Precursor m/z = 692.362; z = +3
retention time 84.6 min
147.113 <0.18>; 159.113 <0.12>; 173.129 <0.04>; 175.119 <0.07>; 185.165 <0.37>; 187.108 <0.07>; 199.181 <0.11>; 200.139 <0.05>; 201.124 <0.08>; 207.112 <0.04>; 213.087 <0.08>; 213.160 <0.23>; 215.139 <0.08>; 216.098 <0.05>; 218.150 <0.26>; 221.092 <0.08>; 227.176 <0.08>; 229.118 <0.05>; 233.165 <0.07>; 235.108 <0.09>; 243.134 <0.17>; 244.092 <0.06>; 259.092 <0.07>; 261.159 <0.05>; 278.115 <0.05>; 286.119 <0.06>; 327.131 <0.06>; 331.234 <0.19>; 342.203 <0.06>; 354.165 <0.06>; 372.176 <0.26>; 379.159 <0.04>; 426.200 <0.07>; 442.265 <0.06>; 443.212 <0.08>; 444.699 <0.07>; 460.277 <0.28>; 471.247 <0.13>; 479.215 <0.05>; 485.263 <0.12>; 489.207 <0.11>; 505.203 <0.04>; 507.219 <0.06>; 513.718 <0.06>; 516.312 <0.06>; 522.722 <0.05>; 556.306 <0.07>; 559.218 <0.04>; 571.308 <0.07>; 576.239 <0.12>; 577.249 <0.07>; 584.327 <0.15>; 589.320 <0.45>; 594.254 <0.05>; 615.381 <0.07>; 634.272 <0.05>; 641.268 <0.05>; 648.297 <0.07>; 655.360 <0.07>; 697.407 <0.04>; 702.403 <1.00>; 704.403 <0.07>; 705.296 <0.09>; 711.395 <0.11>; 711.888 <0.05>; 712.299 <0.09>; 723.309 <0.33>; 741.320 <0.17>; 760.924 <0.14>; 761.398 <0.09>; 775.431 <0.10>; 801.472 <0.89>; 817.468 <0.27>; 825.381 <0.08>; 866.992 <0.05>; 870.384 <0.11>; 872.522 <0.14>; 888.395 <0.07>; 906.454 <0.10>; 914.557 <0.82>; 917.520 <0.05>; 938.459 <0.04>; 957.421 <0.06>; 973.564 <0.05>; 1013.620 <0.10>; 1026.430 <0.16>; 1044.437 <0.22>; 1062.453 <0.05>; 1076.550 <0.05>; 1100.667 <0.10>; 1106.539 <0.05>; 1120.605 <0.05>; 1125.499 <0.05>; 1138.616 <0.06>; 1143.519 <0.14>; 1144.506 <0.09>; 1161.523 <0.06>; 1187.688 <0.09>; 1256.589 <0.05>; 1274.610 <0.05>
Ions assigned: 147.113 (y(1)); 218.150 (y(2)); 331.234 (y(3)); 460.277 (y(4)); 589.320 (y(5)); 702.403 (y(6)); 801.472 (y(7)); 914.557 (y(8)); 1013.620 (y(9)); 1187.688 (y(11)); 221.092 (b(2)); 278.115 (b(3)); 379.159 (b(4)); 507.219 (b(6)); 594.254 (b(7)); 741.320 (b(8)); 888.395 (b(9)); 1062.453 (b(11)); 1161.523 (b(12)); 1274.610 (b(13)); 200.139 (y(2)-H2O); 201.124 (y(2)-NH3); 442.265 (y(4)-H2O); 571.308 (y(5)-H2O); 489.207 (b(6)-H2O); 576.239 (b(7)-H2O); 723.309 (b(8)-H2O); 870.384 (b(9)-H2O); 1044.437 (b(11)-H2O); 1143.519 (b(12)-H2O); 1256.589 (b(13)-H2O); 159.113 (internal-SV-CO); 185.165 (internal-VL-CO); 187.108 (internal-SV); 207.112 (internal-SF-CO); 213.160 (internal-VL); 215.139 (internal-IE-CO); 216.098 (internal-GGT); 235.108 (internal-SF); 243.134 (internal-IE); 259.092 (internal-EE); 342.203 (internal-VIE); 354.165 (internal-IEE-H2O); 372.176 (internal-IEE); 443.212 (internal-EELA); 471.247 (internal-VIEE); 485.263 (internal-IEEL)
Sequence: YGGTGASFFSSVLVIEELAK
Confidence: 99%
Next best: nothing close
PTMs: none
Molecular formula: C96H147N21O30
Calculated mass: 2074.0623 Da
Matched intensity: 67%
Source protein: Short/branched chain specific acyl-CoA dehydrogenase, mitochondrial (ACADSB, Q5EAD4)
Location: 111-130
Taxon: Bos taurus
Order not shown by the fragments: Y1-G2, G5-A6

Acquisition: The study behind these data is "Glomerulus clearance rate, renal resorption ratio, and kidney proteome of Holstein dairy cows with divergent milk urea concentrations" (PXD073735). Material from Bos taurus was analysed. The proteins had been digested by trypsin. The spectra were recorded on Q Exactive HF.